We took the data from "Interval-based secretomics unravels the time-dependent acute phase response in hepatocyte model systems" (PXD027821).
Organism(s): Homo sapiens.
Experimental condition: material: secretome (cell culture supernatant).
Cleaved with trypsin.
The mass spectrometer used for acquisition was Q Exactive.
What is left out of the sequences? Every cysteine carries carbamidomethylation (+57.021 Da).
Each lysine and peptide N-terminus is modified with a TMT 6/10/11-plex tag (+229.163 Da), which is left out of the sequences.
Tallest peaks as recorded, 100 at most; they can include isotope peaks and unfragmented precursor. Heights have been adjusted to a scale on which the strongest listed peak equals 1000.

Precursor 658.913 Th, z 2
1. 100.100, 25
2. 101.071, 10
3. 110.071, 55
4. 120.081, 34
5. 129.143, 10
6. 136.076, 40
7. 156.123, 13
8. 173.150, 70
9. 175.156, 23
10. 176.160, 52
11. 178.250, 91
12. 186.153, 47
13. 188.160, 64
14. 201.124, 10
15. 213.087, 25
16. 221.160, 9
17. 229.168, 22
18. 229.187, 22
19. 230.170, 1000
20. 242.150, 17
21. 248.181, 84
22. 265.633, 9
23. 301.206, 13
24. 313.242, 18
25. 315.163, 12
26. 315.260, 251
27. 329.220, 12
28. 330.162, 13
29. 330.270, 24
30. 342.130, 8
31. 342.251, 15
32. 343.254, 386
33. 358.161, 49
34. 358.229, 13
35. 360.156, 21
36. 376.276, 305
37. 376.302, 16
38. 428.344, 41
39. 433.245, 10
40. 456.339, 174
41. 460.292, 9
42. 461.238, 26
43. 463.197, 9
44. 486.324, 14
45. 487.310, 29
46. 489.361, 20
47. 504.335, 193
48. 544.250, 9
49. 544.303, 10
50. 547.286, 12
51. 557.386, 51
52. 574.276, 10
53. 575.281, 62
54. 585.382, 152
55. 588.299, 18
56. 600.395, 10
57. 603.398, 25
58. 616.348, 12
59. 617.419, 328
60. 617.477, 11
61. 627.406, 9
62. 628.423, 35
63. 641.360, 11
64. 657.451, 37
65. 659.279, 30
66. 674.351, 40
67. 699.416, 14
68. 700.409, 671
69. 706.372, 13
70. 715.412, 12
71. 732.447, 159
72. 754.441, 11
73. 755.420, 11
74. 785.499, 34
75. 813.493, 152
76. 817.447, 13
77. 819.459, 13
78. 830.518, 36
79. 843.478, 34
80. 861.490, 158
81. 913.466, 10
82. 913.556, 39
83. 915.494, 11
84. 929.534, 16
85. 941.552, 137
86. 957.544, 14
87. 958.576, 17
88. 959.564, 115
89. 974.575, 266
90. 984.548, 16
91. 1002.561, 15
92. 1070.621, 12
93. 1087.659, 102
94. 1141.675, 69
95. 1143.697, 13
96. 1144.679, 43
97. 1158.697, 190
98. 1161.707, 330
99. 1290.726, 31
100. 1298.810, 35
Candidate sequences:
1. LLEDLQK [about even, 50%]
2. ILEDLQK [about even, 50%]
Leucine and isoleucine cannot be told apart here.
Annotated peaks (first sequence):
mz,ion
230.17,tag ion
700.41,b4
343.25,b1
617.42,y3
376.28,y1
974.58,y6
315.26,a1
504.34,y2
456.34,b2
732.45,y4
861.49,y5
585.38,b3
813.49,b5
941.55,b6
557.39,a3
358.16,internal LED
428.34,a2
913.56,a6
785.50,a5
843.48,y5-H2O
487.31,y2-NH3
242.15,internal LQ
957.54,y6-NH3
486.32,y2-H2O
101.07,imm. Q
600.40,y3-NH3
129.14,reporter